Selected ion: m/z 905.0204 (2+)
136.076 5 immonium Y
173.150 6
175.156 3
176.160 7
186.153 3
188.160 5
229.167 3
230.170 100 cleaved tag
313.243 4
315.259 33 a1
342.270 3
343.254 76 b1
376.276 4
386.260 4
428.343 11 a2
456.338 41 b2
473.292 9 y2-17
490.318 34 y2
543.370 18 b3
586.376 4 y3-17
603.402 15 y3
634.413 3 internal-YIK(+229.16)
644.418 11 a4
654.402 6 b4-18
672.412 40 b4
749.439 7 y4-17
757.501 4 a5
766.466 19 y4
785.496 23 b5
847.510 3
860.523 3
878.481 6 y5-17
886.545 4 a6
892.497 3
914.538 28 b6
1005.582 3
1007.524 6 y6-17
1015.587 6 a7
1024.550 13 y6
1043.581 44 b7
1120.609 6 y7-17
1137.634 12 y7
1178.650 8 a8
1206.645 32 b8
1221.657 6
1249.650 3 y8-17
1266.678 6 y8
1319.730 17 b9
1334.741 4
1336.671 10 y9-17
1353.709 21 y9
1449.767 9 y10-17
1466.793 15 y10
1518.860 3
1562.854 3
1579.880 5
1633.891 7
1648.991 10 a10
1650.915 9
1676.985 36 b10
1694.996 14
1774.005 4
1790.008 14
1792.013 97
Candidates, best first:
  (+229.16)-LISELEEYIK(+229.16)N (confidence 0.99)
Modified residues: a TMT 6/10/11-plex tag on the N-terminus and a TMT 6/10/11-plex tag on K10
Mass error: -4.1 ppm
Intensity explained: 77%
Bond coverage: 10 of 10
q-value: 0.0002
Protein match: HTH-type transcriptional regulator SarR (sarR, Q7A2M3)
Protein positions: 105-115
Residues the ladder does not order: none

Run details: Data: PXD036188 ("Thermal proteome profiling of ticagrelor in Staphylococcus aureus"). Taxon: Staphylococcus aureus. The sample: tmt mix: ticagrelor doses and temperatures (2D thermal proteome profiling). Digestion enzyme: trypsin. Which instrument? Q Exactive.